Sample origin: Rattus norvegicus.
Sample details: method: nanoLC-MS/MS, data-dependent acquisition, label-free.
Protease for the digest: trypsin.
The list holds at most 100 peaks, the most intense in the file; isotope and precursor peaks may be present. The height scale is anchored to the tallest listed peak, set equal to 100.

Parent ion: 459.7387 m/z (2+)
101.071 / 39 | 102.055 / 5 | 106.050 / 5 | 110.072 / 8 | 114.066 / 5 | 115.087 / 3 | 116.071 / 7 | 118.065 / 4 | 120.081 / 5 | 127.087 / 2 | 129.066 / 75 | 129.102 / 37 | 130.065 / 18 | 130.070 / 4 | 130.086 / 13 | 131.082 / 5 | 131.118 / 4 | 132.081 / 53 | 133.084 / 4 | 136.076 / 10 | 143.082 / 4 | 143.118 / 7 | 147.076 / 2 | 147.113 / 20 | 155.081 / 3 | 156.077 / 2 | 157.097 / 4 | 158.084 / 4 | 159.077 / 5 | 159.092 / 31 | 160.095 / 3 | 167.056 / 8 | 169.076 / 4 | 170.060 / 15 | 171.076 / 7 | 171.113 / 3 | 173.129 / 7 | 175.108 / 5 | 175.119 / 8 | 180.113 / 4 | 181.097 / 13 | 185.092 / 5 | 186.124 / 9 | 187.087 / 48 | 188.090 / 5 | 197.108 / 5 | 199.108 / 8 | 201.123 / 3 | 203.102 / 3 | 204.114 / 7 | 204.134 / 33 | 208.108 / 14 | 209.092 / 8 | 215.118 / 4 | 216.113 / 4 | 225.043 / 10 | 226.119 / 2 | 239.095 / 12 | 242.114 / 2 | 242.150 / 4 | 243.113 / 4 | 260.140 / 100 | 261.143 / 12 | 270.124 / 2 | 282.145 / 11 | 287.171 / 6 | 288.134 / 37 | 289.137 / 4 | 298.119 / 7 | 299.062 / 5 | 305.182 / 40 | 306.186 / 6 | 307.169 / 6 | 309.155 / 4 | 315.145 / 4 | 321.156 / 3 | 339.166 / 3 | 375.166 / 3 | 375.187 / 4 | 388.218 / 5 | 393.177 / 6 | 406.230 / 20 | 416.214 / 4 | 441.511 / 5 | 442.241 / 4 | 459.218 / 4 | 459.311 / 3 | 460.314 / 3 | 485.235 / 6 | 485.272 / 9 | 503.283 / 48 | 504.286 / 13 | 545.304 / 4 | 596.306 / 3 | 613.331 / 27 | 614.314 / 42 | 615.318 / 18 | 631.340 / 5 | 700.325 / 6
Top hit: TWQPTTGK (0.99)
Mods: none
Molecular formula: C41H63N11O13
Calculated monoisotopic mass: 917.4607 Da
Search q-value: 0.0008
Neutral mass: 917.463 Da
Order not fixed by the main ion series: T1-W2
Fragment ions: Q immonium at 101.071; y1-H2O at 129.102; y1-NH3 at 130.086; int. TG-CO at 131.082; y1 at 147.113; int. TG at 159.077; W immonium at 159.092; W immonium isotope at 160.095; int. PT-CO at 171.113; int. TT-CO at 175.108; int. PT-H2O at 181.097; int. TT-H2O at 185.092; y2-H2O at 186.124; int. PT at 199.108; int. TT at 203.102; y2 at 204.134; int. QP at 226.119; a2 at 260.140; a2 isotope at 261.143; b2-H2O at 270.124; y3-H2O at 287.171; b2 at 288.134; b2 isotope at 289.137; y3 at 305.182; y3 isotope at 306.186; y6-H2O²⁺ at 307.169; int. WQ at 315.145; y4-H2O at 388.218; y4 at 406.230; y5-H2O at 485.272; y5 at 503.283; y5 isotope at 504.286; y6-H2O at 613.331; y6-NH3 at 614.314; y6-NH3 isotope at 615.318; y6 at 631.340